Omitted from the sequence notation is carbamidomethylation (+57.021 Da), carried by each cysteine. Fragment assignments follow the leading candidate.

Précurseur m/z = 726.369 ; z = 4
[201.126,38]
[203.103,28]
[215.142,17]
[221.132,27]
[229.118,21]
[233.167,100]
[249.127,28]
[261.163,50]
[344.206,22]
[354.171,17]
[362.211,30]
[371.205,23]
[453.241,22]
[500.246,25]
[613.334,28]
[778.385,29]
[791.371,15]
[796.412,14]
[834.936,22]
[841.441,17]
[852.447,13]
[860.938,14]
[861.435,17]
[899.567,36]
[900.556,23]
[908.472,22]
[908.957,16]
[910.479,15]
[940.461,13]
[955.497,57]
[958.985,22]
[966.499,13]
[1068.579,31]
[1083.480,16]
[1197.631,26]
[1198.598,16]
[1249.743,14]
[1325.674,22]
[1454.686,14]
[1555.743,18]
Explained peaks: [(796.412, "y(14)++"), (860.938, "y(15)++"), (910.479, "y(16)++"), (791.371, "b(7)+"), (1083.480, "b(9)+"), (966.499, "y(17)-NH3++"), (861.435, "y(15)++ isotope")]
Ranking:
  WPGSSLYYEVEILSHDSTSQLYTVK | 0.60
  anything else | 0.40
Neutral mass: 2901.447 Da

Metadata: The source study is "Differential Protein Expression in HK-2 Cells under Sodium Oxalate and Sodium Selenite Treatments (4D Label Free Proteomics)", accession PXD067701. Sample from Homo sapiens. Recorded for this sample: strain: HK-2; material: cells. The proteins underwent trypsin digestion. Acquired on Q Exactive with HCD.